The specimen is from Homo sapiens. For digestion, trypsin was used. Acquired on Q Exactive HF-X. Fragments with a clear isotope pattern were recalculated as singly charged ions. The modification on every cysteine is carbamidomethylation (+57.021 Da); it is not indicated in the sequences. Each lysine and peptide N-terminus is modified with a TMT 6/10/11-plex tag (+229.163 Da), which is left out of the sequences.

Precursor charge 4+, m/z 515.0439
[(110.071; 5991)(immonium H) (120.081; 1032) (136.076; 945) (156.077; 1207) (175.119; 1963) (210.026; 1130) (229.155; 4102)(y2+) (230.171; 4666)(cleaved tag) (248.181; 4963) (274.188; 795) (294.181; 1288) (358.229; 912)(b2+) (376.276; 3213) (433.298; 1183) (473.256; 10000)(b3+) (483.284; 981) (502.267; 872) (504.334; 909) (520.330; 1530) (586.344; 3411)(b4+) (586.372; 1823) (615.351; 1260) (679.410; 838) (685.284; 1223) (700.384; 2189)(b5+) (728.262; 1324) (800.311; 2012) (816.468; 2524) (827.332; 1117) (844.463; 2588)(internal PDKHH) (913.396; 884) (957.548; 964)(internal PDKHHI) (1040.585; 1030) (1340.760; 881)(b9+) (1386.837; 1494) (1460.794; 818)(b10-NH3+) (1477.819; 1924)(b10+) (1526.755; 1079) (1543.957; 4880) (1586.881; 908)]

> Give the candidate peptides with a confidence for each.
GADINAPDKHHITPL - 0.99

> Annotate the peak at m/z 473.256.
m/z 473.256 represents b3+, namely the first 3 residues (GAD), charge 1+.

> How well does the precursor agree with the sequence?
The mass error is -0.3 ppm, as the calculated m/z is 515.0441.